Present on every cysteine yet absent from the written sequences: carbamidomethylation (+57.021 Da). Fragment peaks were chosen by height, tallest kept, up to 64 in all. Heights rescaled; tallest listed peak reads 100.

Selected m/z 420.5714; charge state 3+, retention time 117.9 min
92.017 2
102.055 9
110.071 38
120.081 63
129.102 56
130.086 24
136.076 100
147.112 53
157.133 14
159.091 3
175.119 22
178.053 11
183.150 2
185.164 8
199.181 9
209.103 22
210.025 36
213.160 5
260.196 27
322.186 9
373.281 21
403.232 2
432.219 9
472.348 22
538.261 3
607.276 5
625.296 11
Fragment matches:
| m/z | ion |
|---|---|
| 110.071 | imm(H) |
| 129.102 | y1-H2O+ |
| 130.086 | y1-NH3+ |
| 136.076 | imm(Y) |
| 147.112 | y1+ |
| 185.164 | internal VL-CO |
| 209.103 | b2+ |
| 213.160 | internal VL |
| 260.196 | y2+ |
| 322.186 | b3+ |
| 373.281 | y3+ |
| 472.348 | y4+ |
| 538.261 | b5+ |
| 607.276 | b6-H2O+ |
| 625.296 | b6+ |
Rank 1: AHLTDSYVLLK - almost certain, 99%
Modified residues: none | Calculated monoisotopic mass: 1258.6921 Da | Mass error: +0.2 ppm | Matched intensity: 69%

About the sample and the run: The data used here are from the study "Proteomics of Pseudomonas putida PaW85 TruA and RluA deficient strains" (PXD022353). The sample comes from Pseudomonas putida KT2440. Sample details: strain: PaW85 (KT2440 isogenic); material: whole cells; genotype: wild type; medium: M9 glucose + casamino acids; time: mid-log phase. The peptides come from proteins digested with trypsin. MS instrument: LTQ Orbitrap XL.